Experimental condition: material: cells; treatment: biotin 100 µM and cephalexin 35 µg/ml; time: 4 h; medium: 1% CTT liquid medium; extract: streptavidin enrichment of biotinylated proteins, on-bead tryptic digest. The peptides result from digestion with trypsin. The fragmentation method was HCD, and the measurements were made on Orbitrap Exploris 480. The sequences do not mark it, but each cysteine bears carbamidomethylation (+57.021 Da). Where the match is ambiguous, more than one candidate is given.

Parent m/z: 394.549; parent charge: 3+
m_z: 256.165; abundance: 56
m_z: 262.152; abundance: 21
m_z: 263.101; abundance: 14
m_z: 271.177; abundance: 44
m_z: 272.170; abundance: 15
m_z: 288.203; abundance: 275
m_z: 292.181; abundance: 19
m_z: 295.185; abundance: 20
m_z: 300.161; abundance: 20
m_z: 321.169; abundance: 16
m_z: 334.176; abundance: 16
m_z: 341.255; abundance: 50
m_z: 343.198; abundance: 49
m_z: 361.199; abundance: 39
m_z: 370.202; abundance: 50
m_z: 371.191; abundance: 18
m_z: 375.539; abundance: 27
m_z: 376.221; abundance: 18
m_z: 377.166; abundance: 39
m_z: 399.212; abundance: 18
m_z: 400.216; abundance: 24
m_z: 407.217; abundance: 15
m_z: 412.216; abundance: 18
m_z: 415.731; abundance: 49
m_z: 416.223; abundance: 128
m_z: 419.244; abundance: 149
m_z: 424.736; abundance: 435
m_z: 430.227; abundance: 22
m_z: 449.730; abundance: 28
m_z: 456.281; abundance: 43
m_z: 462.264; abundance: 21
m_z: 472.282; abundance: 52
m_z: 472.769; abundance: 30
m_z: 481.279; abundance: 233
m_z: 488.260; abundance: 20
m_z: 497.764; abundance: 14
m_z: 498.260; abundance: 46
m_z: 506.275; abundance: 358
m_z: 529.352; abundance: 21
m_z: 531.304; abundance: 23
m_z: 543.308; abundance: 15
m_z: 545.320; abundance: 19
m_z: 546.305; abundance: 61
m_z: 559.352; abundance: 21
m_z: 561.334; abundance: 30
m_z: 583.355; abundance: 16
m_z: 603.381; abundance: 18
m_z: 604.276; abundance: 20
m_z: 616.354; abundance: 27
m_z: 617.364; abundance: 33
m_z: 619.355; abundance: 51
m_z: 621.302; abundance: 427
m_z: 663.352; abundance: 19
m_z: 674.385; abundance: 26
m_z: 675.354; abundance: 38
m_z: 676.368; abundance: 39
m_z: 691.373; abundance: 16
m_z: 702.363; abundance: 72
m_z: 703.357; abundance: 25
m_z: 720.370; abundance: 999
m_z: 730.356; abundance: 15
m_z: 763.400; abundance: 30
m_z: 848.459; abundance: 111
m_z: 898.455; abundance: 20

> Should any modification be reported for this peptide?
No reportable modification.

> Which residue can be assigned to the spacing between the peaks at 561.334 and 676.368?
Observed 115.034, residue mass 115.027, matched to aspartate (D).

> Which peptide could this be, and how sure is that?
GYIKVDSMLR
Certainty: very high, 99%
Next best: none

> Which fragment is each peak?
y6 720.37, y7(2+) 424.74, y5 621.30, y4 506.28, y2 288.20, y8(2+) 481.28, y3 419.24, y7-17(2+) 416.22, y7 848.46, y6-18 702.36, internal IKV 341.26, internal KVD 343.20, y7-18(2+) 415.73, y2-17 271.18, internal IKVD 456.28, b6 676.37, b7 763.40, b5 561.33, y8-17(2+) 472.77, y9(3+) 375.54, internal KVDS 430.23, y4-18 488.26, y5-17 604.28, b3 334.18, b5-18(2+) 272.17